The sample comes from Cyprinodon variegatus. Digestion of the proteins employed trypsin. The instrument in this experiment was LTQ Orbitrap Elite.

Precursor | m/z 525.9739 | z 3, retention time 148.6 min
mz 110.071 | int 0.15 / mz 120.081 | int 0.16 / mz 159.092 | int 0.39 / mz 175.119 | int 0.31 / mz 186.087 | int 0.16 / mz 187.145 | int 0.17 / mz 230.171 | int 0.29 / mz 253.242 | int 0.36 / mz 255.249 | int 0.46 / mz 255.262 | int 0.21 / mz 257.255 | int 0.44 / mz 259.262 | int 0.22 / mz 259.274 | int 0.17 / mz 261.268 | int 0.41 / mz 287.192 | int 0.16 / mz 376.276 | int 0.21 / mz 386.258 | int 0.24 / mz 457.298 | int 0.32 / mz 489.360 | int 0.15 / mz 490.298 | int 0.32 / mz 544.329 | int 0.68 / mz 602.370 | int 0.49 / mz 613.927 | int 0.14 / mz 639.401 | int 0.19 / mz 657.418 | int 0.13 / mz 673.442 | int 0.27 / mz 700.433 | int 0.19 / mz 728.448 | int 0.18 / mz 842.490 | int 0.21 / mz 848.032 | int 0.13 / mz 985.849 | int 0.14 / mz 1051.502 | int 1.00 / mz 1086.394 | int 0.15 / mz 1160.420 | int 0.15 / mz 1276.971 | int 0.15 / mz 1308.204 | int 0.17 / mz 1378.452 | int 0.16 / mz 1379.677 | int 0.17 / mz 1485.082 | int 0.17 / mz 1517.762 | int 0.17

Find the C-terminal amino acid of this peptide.
That is arginine (R).

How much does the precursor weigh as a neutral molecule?
1574.900 Da, which is the difference m/z − 1.00728 multiplied by 3.

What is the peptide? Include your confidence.
  (tmt)-GVASIANMLTITR - 0.99

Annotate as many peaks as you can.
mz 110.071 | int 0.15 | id unassigned / mz 120.081 | int 0.16 | id unassigned / mz 159.092 | int 0.39 | id unassigned / mz 175.119 | int 0.31 | id y_1 / mz 186.087 | int 0.16 | id unassigned / mz 187.145 | int 0.17 | id unassigned / mz 230.171 | int 0.29 | id intact tag / mz 253.242 | int 0.36 | id unassigned / mz 255.249 | int 0.46 | id unassigned / mz 255.262 | int 0.21 | id unassigned / mz 257.255 | int 0.44 | id unassigned / mz 259.262 | int 0.22 | id unassigned / mz 259.274 | int 0.17 | id unassigned / mz 261.268 | int 0.41 | id unassigned / mz 287.192 | int 0.16 | id b_1 / mz 376.276 | int 0.21 | id unassigned / mz 386.258 | int 0.24 | id b_2 / mz 457.298 | int 0.32 | id b_3 / mz 489.360 | int 0.15 | id unassigned / mz 490.298 | int 0.32 | id y_4 / mz 544.329 | int 0.68 | id b_4 / mz 602.370 | int 0.49 | id unassigned / mz 613.927 | int 0.14 | id unassigned / mz 639.401 | int 0.19 | id b_5-H2O / mz 657.418 | int 0.13 | id b_5 / mz 673.442 | int 0.27 | id unassigned / mz 700.433 | int 0.19 | id unassigned / mz 728.448 | int 0.18 | id b_6 / mz 842.490 | int 0.21 | id b_7 / mz 848.032 | int 0.13 | id unassigned / mz 985.849 | int 0.14 | id unassigned / mz 1051.502 | int 1.00 | id unassigned / mz 1086.394 | int 0.15 | id unassigned / mz 1160.420 | int 0.15 | id unassigned / mz 1276.971 | int 0.15 | id unassigned / mz 1308.204 | int 0.17 | id unassigned / mz 1378.452 | int 0.16 | id unassigned / mz 1379.677 | int 0.17 | id unassigned / mz 1485.082 | int 0.17 | id unassigned / mz 1517.762 | int 0.17 | id unassigned

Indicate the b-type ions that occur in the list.
b1, b2, b3, b4, b5, b6 and b7.

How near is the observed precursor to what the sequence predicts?
Calculation gives m/z 525.9745, hence an error of -1.2 ppm.

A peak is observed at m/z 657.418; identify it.
That peak, m/z 657.418, is b_5: the first 5 residues (GVASI), charge 1+.